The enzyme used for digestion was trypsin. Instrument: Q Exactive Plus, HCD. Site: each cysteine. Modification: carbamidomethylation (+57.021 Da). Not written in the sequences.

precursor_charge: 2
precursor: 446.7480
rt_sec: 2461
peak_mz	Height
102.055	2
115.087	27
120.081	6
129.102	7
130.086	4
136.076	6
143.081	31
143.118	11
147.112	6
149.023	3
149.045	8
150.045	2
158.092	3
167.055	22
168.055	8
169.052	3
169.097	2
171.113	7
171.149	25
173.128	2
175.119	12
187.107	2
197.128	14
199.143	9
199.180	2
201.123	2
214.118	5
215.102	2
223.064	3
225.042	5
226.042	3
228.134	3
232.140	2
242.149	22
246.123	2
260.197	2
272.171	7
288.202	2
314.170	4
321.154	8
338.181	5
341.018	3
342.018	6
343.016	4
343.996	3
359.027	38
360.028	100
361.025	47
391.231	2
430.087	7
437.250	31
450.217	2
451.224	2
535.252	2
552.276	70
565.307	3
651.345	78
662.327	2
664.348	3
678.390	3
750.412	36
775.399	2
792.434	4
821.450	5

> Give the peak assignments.
175.119 → y1
338.181 → y2
437.250 → y3
552.276 → y4
651.345 → y5
750.412 → y6
821.450 → y7
143.081 → b2
242.149 → b3
158.092 → y1-NH3
321.154 → y2-NH3
535.252 → y4-NH3
115.087 → a2
143.118 → AV-CO internal
171.113 → AV internal
171.149 → VV-CO internal
187.107 → VD-CO internal
199.143 → VV internal
215.102 → VD internal
314.170 → VVD internal
136.076 → imm Y

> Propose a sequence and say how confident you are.
- AAVVDVYR (confidence 99%)

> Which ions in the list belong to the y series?
y1, y2, y3, y4, y5, y6 and y7.

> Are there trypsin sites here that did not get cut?
Missed cleavages: none.

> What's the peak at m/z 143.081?
Peak m/z 143.081 -> b2: the first 2 residues (AA), charge 1+.

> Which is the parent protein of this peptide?
Nicalin (AXG93_1748s1170, A0A176VKH5), residues 38 to 45.